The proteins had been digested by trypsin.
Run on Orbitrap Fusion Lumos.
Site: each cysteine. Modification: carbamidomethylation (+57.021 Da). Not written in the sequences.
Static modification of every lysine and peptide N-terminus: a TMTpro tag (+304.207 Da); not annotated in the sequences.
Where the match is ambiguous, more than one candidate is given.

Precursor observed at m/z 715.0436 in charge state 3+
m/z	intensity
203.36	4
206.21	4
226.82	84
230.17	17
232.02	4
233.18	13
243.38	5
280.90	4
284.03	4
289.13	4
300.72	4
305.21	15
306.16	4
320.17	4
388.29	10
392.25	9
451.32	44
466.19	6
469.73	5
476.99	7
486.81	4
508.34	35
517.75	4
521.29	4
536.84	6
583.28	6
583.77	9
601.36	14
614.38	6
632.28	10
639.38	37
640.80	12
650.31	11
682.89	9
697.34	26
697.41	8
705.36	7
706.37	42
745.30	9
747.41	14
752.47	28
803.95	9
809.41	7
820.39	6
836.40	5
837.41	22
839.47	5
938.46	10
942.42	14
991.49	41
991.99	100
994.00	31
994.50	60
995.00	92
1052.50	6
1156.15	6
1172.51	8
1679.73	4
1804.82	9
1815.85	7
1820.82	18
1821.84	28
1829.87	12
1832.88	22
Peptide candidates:
- SFKTEYELACMR | 0.90
PTMs: only the fixed ones; Molecular formula: C82[13C]14H153N19[15N]4O27S2; Precursor error: -0.4 ppm; Backbone bonds with an ion: 9 of 11; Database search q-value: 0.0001; Precursor neutral mass: 2142.109 Da; Order not fixed by the main ion series: F2-K3, M11-R12
Interpreted peaks:
  289.13 y2-NH3
  305.21 tag ion
  306.16 y2
  392.25 b1
  466.19 y3
  536.84 b4^2+
  601.36 b5^2+
  650.31 y5
  682.89 b6^2+
  747.41 b7^2+
  803.95 b8^2+
  839.47 b9^2+
  942.42 y7
  1172.51 y9
Likely co-fragmented peptide: TDGQMTNNNLLMGK/3 at m/z 715.71, with y1 451.32, y2 508.34, b2 521.29, y3 639.38, b4 706.37, y4 752.47, b5 837.41, b6 938.46, b7 1052.50